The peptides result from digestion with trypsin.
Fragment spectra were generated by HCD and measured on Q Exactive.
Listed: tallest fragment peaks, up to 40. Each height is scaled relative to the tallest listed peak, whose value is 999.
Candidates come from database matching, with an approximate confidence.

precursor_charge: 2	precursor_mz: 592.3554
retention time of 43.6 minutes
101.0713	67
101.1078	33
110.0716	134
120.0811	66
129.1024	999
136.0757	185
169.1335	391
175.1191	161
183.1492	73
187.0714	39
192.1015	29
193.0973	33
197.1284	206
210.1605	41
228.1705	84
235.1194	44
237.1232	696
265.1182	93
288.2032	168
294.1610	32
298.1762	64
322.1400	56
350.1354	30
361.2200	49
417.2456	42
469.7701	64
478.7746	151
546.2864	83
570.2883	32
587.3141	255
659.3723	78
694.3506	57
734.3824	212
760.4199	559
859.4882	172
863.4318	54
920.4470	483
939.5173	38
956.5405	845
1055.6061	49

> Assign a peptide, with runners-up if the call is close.
1. KVPVTLEEIR [very high, 99%]

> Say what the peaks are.
a1 (101.1078), y1 (175.1191), b2-H2O (210.1605), b2 (228.1705), y2 (288.2032), int. PVT (298.1762), y3 (417.2456), y8-H2O++ (469.7701), y8++ (478.7746), y4 (546.2864), y5 (659.3723), y6 (760.4199), y7 (859.4882), y8-NH3 (939.5173), y8 (956.5405), y9 (1055.6061)

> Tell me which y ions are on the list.
y1, y2, y3, y4, y5, y6, y7, y8 and y9.